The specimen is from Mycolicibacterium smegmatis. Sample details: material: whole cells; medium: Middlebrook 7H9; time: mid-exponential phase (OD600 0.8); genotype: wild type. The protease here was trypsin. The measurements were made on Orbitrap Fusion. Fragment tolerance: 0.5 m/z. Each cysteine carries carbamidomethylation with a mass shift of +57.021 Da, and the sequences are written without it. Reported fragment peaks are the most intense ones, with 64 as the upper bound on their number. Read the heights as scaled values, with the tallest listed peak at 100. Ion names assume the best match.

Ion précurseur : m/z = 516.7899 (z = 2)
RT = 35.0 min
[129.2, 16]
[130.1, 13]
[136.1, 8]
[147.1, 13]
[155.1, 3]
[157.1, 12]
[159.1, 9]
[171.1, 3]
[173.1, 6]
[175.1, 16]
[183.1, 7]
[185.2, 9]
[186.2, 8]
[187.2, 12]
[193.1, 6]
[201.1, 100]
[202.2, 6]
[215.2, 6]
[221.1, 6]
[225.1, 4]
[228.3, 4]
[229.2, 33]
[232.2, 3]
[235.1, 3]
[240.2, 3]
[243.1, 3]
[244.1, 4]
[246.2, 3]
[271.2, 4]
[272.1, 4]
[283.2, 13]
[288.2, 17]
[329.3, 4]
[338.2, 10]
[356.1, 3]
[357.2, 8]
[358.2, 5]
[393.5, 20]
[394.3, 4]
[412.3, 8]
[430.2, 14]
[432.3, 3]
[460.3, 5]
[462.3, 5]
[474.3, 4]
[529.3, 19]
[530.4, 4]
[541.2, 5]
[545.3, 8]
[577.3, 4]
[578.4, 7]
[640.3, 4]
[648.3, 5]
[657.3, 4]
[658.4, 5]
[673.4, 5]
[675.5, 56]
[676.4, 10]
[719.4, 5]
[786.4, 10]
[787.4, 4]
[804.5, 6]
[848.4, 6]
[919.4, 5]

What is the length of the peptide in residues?
The peptide is 9 residues long.

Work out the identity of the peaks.
y1	147.1
y2	246.2
y5	578.4
y6	675.5
y6++	338.2
y7	804.5
b2	229.2
b3	358.2
b6	640.3
y1-H2O	129.2
y2-H2O	228.3
y6-NH3	658.4
y7-H2O	786.4
a2	201.1
y6 M+1	676.4

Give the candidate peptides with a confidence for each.
DLEPGKFVK, 0.98

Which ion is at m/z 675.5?
Ion y6 is the peak at m/z 675.5: the last 6 residues (PGKFVK), charge 1+.

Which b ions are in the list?
b2, b3 and b6.

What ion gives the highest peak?
m/z 201.1 = a2; the first 2 residues (DL), charge 1+, minus CO.